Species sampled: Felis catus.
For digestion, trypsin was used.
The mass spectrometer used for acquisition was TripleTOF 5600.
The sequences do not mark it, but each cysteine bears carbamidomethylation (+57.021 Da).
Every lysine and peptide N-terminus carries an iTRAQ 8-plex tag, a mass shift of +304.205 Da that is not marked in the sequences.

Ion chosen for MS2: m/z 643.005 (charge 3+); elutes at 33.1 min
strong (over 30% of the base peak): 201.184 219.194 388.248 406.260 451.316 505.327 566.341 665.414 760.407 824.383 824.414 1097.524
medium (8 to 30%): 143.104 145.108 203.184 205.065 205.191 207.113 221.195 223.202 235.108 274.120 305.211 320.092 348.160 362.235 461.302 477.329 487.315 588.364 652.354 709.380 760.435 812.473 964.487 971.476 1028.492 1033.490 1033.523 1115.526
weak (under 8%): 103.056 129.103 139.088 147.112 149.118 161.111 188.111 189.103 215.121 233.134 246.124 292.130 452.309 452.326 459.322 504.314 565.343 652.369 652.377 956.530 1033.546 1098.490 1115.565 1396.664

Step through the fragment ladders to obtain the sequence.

Precursor at m/z 643.005 and 3+, hence neutral mass 1925.993 Da.

y ions, from the C-terminus, starting at water plus a proton (19.018):
y1 451.316: +432.298 = K(+304.21)
y2 566.341: +115.025 = D
y3 665.414: +99.073 = V
y4 812.473: +147.059 = F
y6 956.530: +144.057 = a gap that may be G + S (this step gives no order)
From the final y ion to the whole peptide (MH+): 970.47 = a gap (residues unknown)

Reading from the N-terminal end, the b series starts at a proton (1.007):
b1 406.260: +405.253 = T with the terminal +304.21
b2 505.327: +99.067 = V
b3 652.369: +147.042 = M(+15.99)
b4 709.380: +57.011 = G
b5 824.414: +115.034 = D
b6 971.476: +147.062 = F
b7 1028.492: +57.016 = G
b8 1115.526: +87.034 = S

Assigned peptide TVM[+15.9949]GDFGSFVDK, theoretical mass 1926.002 Da.

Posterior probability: 99%
Identified fragments: 205.065 (internal-M[+15.9949]G), 207.113 (internal-SF-CO), 235.108 (internal-SF), 274.120 (internal-FGS-H2O), 292.130 (internal-FGS), 305.211 (cleaved tag), 320.092 (internal-M[+15.9949]GD), 406.260 (b1), 451.316 (y1), 477.329 (a2), 487.315 (b2-H2O), 505.327 (b2), 566.341 (y2), 588.364 (b3-CH4SO), 652.369 (b3), 665.414 (y3), 709.380 (b4), 760.407 (b5-CH4SO), 812.473 (y4), 824.414 (b5), 956.530 (y6), 971.476 (b6), 1028.492 (b7), 1097.524 (b8-H2O), 1115.526 (b8)